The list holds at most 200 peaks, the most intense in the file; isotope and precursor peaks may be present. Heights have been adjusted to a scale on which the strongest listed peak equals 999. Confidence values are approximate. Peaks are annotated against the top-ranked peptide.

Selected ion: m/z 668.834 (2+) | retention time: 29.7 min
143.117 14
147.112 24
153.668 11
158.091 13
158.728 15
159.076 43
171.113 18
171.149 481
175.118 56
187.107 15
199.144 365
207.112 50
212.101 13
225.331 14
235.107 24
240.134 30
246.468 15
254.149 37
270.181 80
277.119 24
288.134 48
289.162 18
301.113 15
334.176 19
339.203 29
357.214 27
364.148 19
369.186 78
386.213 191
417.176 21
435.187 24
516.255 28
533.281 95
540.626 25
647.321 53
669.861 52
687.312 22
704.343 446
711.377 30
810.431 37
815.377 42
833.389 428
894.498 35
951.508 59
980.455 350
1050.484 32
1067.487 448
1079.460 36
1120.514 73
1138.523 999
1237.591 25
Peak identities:
y1 +R	175.118
y2 +N	289.162
y3 +P	386.213
y4 +F	533.281
y5 +N	647.321
y6 +G	704.343
y7 +E	833.389
y8 +F	980.455
y9 +S	1067.487
y10 +A	1138.523
y11 +V	1237.591
b2 +VV	199.144
b3 +A	270.181
b4 +S	357.214
y1-17	158.091
y3-17	369.186
y4-17	516.255
y7-18	815.377
y10-18	1120.514
b4-18	339.203
a2	171.149
VA-28 internal	143.117
AS internal	159.076
VA internal	171.113
SF-28 internal	207.112
PN internal	212.101
SF internal	235.107
FE internal	277.119
EGN internal	301.113
SFE internal	364.148
ASFE internal	435.187
What it could be:
  VVASFEGNFPNR (almost certain)
Chemical formula: C60H89N17O18
Calculated monoisotopic mass: 1335.6571 Da
Share of listed intensity explained: 89%
Backbone bonds with an ion: 11 of 11
Observed mass: 1335.653 Da
Order taken from the database: none

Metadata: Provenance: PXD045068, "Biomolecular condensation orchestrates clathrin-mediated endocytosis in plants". The sample comes from Arabidopsis thaliana. Recorded for this sample: strain: PSB-D; material: cell suspension culture. Protein digestion was performed with trypsin. Analysis was carried out on Q Exactive.